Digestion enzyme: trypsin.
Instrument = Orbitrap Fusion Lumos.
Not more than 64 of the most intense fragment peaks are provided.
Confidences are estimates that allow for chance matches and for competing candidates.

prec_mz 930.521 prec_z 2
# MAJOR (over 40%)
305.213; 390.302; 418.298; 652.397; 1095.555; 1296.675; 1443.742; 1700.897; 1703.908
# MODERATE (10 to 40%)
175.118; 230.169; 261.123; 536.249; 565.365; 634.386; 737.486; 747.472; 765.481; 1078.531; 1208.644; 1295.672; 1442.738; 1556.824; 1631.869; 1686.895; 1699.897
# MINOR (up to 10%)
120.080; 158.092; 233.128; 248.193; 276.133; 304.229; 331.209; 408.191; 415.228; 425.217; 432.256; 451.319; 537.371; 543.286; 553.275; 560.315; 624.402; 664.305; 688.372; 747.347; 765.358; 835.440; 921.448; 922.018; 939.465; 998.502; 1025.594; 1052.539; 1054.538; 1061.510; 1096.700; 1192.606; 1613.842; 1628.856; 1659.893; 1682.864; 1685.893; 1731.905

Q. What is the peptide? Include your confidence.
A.
  [TMTpro]-IFSIPYFQQTGVR 99%

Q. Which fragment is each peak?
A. 120.080 [imm F], 158.092 [y1-NH3], 175.118 [y1], 233.128 [PY-CO internal], 261.123 [PY internal], 276.133 [FQ internal], 305.213 [tag ion], 331.209 [y3], 390.302 [a1], 408.191 [PYF internal], 415.228 [y4-NH3], 418.298 [b1], 432.256 [y4], 536.249 [PYFQ internal], 537.371 [a2], 543.286 [y5-NH3], 560.315 [y5], 565.365 [b2], 624.402 [a3], 634.386 [b3-H2O], 652.397 [b3], 664.305 [PYFQQ internal], 688.372 [y6], 737.486 [a4], 747.472 [b4-H2O], 765.358 [PYFQQT internal], 765.481 [b4], 835.440 [y7], 998.502 [y8], 1025.594 [b6], 1078.531 [y9-NH3], 1095.555 [y9], 1208.644 [y10], 1295.672 [y11], 1442.738 [y12]

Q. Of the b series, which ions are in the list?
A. b1, b2, b3, b4 and b6.

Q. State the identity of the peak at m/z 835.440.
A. Identity of m/z 835.440: y7 - the last 7 residues (FQQTGVR), charge 1+.

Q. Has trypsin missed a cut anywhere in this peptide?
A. No missed sites.